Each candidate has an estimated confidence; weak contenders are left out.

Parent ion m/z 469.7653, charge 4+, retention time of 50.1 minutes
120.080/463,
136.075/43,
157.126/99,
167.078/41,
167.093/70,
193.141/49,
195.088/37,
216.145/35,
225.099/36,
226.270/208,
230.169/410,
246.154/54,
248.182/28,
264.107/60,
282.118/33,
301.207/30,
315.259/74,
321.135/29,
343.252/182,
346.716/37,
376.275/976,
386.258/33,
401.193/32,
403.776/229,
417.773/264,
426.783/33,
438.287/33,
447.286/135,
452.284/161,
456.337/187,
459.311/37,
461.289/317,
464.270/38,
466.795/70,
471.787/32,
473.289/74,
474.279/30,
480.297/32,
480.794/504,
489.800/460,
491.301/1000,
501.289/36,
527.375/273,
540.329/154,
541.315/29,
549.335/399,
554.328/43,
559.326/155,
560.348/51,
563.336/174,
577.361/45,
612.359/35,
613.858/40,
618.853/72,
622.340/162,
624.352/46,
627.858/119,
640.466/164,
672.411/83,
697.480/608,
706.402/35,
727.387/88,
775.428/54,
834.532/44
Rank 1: [TMT6plex]-IIALGHSGFEMDK[TMT6plex]
Confidence: 0.99
Runners-up: none close
PTMs: a TMT 6/10/11-plex tag on the N-terminus and a TMT 6/10/11-plex tag on K13 | Explained intensity: 72% | Bond coverage: 11 of 12 | Source protein: 5'-nucleotidase (NT5E, P21589) | Residues: 215-227 | Taxon: Homo sapiens | Neutral mass: 1875.032 Da
Ions assigned: y2+ (491.301); y1+ (376.275); b5+ (697.480); b8-H2O++ (480.794); immonium F (120.080); b8++ (489.800); tag ion (230.169); b7++ (461.289); b3+ (527.375); b6++ (417.773); b2+ (456.337); b1+ (343.252); b9++ (563.336); y3+ (622.340); b7-H2O++ (452.284); b10++ (627.858); y2-H2O+ (473.289); a1+ (315.259); b10-H2O++ (618.853); int(GH-CO) (167.093); int(GHS-H2O) (264.107); y2++ (246.154); b6+ (834.532); b9-H2O++ (554.328); int(GH) (195.088); int(HS) (225.099); int(GHS) (282.118); y2-NH3+ (474.279)

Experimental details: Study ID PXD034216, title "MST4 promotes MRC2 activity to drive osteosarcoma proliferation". Origin (species): Homo sapiens. The sample: strain: SaOS-2; material: osteosarcoma cells; tmt mix: MST4 overexpression and empty vector control, three replicates each. The protein sample was treated with trypsin for digestion. Instrument used: Orbitrap Fusion. Fragmentation used: HCD.